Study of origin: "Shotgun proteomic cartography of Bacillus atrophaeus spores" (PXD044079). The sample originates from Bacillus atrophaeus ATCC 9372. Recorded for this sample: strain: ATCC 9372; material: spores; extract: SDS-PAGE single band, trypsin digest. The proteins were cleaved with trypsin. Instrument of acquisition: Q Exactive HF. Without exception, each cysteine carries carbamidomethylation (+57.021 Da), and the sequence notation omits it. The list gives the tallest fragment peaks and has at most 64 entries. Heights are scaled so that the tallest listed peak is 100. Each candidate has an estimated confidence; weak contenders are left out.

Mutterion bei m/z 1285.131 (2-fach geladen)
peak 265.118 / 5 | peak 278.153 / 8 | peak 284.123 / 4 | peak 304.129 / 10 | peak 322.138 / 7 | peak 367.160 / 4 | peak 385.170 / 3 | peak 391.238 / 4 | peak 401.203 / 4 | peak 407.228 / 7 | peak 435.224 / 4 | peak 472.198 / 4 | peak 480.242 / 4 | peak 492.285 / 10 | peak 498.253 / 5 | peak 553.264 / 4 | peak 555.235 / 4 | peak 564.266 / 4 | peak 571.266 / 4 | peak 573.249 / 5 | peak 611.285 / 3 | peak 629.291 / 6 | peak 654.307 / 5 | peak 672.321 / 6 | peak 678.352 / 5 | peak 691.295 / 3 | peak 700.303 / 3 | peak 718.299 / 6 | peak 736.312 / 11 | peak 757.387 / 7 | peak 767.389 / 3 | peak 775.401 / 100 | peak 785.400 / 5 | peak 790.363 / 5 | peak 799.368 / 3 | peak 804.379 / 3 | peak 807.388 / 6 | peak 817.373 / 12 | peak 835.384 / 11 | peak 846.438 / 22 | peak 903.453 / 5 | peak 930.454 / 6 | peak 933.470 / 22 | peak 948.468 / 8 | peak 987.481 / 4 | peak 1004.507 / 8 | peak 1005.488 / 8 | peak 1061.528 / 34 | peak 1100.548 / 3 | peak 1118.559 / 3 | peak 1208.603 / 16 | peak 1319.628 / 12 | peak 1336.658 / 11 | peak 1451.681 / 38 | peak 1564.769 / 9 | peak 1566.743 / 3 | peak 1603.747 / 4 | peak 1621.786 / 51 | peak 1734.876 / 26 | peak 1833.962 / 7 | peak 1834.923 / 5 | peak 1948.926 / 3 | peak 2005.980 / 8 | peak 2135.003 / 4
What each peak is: 278.153: y2 | 391.238: y3 | 492.285: y4 | 678.352: y6 | 775.401: y7 | 846.438: y8 | 933.470: y9 | 1004.507: y10 | 1061.528: y11 | 1208.603: y12 | 1336.658: y13 | 1451.681: y14 | 1564.769: y15 | 1621.786: y16 | 1734.876: y17 | 2005.980: y20 | 265.118: b2 | 322.138: b3 | 435.224: b4 | 564.266: b5 | 736.312: b7 | 835.384: b8 | 948.468: b9 | 1005.488: b10 | 1948.926: b20 | 757.387: y7-H2O | 1319.628: y13-NH3 | 304.129: b3-H2O | 718.299: b7-H2O | 817.373: b8-H2O | 930.454: b9-H2O | 987.481: b10-H2O | 407.228: a4 | 807.388: a8 | 284.123: int PGE | 385.170: int PGET | 401.203: int TGLE | 498.253: int PGETI
Proposed sequence: YTGLEGDVLGIDQFGASAPGETIMK
Estimated probability: 99%
Mods: none; Chemical formula: C113H177N27O39S; Cleavages seen: 21 of 24; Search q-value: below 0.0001; From protein: Transketolase (BATR1942_06975, A0ABM5LWU4); Residues: 624-648; Species: Bacillus atrophaeus